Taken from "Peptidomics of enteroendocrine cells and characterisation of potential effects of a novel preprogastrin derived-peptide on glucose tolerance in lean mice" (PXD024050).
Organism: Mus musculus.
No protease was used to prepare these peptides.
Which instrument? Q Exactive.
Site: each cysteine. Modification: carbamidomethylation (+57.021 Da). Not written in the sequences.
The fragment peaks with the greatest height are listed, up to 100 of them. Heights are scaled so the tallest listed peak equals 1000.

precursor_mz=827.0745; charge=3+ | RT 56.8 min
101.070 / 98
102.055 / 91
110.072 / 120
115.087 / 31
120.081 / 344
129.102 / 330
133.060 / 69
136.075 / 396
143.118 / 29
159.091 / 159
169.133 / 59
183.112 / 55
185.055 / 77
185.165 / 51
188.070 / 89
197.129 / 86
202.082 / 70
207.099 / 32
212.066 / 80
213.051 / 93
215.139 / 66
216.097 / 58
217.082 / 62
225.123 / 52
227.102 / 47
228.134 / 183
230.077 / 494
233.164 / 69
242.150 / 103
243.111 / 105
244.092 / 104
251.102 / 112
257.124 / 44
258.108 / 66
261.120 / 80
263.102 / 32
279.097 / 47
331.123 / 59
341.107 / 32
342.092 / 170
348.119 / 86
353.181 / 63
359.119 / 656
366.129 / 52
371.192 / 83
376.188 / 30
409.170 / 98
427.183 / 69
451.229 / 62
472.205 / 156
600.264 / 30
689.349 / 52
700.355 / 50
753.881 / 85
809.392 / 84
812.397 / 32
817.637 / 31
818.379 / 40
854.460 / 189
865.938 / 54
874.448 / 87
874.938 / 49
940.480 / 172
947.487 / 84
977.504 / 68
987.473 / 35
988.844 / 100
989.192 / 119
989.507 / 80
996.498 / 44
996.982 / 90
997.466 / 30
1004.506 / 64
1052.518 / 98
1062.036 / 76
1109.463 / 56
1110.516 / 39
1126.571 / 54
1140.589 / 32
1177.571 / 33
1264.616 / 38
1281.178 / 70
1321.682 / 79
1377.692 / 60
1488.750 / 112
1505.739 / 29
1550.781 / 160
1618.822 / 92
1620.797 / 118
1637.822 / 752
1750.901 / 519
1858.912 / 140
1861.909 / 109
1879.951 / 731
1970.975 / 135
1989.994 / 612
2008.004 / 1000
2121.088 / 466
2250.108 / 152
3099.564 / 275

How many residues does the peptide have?
21 amino acid residues.

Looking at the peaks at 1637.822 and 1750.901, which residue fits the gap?
The distance between the peaks is 113.079, which fits the residue mass of leucine or isoleucine (L/I), 113.084.

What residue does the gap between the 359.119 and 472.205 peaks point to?
Measured gap 113.086 versus residue mass 113.084: a match to leucine or isoleucine (L/I).

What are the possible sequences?
1. DNELQELSTQGSRYINKEIQN (confidence 99%)

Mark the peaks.
- y1, 133.060
- y2, 261.120
- y11, 1321.682
- y13, 1550.781
- y14, 1637.822
- y15, 1750.901
- y16, 1879.951
- y16(2+), 940.480
- y17, 2008.004
- y17(2+), 1004.506
- y18, 2121.088
- b2, 230.077
- b3, 359.119
- b4, 472.205
- b5, 600.264
- y2-H2O, 243.111
- y2-NH3, 244.092
- y14-NH3, 1620.797
- y17-H2O, 1989.994
- b2-H2O, 212.066
- b2-NH3, 213.051
- b3-H2O, 341.107
- b3-NH3, 342.092
- a2, 202.082
- a3, 331.123
- int. IN, 228.134
- int. LQ, 242.150
- int. QE, 258.108
- int. ELQ-H2O, 353.181
- int. ELQ, 371.192
- imm(Q), 101.070
- imm(E), 102.055
- imm(Y), 136.075

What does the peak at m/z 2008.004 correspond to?
The peak at m/z 2008.004 is assigned to y17, which represents the last 17 residues (QELSTQGSRYINKEIQN), charge 1+.

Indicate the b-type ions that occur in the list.
b2, b3, b4 and b5.

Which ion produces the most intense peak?
What appears at m/z 2008.004 is y17, namely the last 17 residues (QELSTQGSRYINKEIQN), charge 1+.